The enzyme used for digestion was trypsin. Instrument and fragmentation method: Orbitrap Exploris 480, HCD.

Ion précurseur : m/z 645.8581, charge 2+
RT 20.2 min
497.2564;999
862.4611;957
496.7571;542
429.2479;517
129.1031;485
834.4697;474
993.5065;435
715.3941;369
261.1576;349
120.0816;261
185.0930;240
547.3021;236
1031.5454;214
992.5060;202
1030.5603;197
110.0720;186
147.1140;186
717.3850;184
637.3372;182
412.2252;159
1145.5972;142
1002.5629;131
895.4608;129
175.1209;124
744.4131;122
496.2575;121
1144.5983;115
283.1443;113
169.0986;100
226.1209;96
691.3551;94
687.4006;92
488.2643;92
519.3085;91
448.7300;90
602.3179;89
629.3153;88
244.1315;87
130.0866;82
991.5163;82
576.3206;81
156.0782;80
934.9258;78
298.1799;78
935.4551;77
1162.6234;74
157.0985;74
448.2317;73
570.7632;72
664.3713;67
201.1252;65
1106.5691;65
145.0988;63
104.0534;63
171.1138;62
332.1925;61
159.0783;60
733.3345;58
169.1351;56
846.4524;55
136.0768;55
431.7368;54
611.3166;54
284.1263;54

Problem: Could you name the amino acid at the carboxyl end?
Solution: K, lysine.

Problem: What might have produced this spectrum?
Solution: RAGYVPAFPANK
Assignment confidence: 0.99

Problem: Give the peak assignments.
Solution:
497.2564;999 ?
862.4611;957 b8
496.7571;542 ?
429.2479;517 y4
129.1031;485 y1-H2O
834.4697;474 a8
993.5065;435 ?
715.3941;369 b7
261.1576;349 y2
120.0816;261 immonium F
185.0930;240 ?
547.3021;236 b5
1031.5454;214 ?
992.5060;202 ?
1030.5603;197 b10
110.0720;186 ?
147.1140;186 y1
717.3850;184 ?
637.3372;182 precursor-NH3^2
412.2252;159 y4-NH3
1145.5972;142 b11 M+1
1002.5629;131 a10
895.4608;129 ?
175.1209;124 ?
744.4131;122 y7
496.2575;121 ?
1144.5983;115 b11
283.1443;113 int. PAN
169.0986;100 ?
226.1209;96 ?
691.3551;94 ?
687.4006;92 a7
488.2643;92 ?
519.3085;91 a5
448.7300;90 ?
602.3179;89 ?
629.3153;88 ?
244.1315;87 y2-NH3
130.0866;82 y1-NH3
991.5163;82 ?
576.3206;81 y5
156.0782;80 ?
934.9258;78 ?
298.1799;78 ?
935.4551;77 ?
1162.6234;74 ?
157.0985;74 ?
448.2317;73 b4
570.7632;72 ?
664.3713;67 ?
201.1252;65 ?
1106.5691;65 ?
145.0988;63 ?
104.0534;63 ?
171.1138;62 ?
332.1925;61 y3
159.0783;60 ?
733.3345;58 ?
169.1351;56 ?
846.4524;55 ?
136.0768;55 immonium Y
431.7368;54 b8^2
611.3166;54 ?
284.1263;54 ?

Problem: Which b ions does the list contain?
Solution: b4, b5, b7, b8, b10 and b11.

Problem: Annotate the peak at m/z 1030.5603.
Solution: The signal at m/z 1030.5603 is annotated b10: the first 10 residues (RAGYVPAFPA), charge 1+.

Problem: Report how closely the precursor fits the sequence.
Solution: Referenced to the computed m/z of 645.8513, the error is +10.5 ppm.